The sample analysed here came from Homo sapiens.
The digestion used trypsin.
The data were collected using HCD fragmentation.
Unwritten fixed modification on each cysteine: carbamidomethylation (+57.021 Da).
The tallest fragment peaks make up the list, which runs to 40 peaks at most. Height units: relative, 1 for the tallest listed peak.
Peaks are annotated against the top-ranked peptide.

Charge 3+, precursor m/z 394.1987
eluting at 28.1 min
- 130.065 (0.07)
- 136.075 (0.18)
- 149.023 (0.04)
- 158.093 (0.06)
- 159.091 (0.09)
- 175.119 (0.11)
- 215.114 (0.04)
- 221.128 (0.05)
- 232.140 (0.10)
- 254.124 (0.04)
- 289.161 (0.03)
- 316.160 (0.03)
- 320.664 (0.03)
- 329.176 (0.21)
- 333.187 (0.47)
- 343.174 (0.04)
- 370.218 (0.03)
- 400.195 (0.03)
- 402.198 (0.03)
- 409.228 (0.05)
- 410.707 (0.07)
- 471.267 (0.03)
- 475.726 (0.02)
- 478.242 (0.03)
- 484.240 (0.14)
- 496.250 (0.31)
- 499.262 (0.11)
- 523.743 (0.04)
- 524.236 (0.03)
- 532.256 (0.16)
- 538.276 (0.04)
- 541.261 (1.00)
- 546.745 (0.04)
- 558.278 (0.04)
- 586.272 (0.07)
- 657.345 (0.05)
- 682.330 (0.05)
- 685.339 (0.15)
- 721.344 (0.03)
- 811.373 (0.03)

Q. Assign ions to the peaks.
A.
| m/z | ion |
|---|---|
| 175.119 | y1 +R |
| 232.140 | y2 +G |
| 333.187 | y3 +T |
| 496.250 | y4 +Y |
| 682.330 | y5 +W |
| 811.373 | y6 +E |
| 484.240 | y7^2 +R |
| 541.261 | y8^2 +N |
| 370.218 | b3 +VNR |
| 499.262 | b4 +E |
| 685.339 | b5 +W |
| 343.174 | b5^2 |
| 158.093 | y1-NH3 |
| 215.114 | y2-NH3 |
| 316.160 | y3-NH3 |
| 478.242 | y4-H2O |
| 475.726 | y7-NH3^2 |
| 532.256 | y8-H2O^2 |
| 471.267 | a4 |
| 657.345 | a5 |
| 400.195 | internal NRE |
| 586.272 | internal NREW |
| 136.075 | imm(Y) |
| 159.091 | imm(W) |

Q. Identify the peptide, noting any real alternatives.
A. VNREWYTGR (very high, 99%)

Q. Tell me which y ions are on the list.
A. y1, y2, y3, y4, y5, y6, y7 and y8.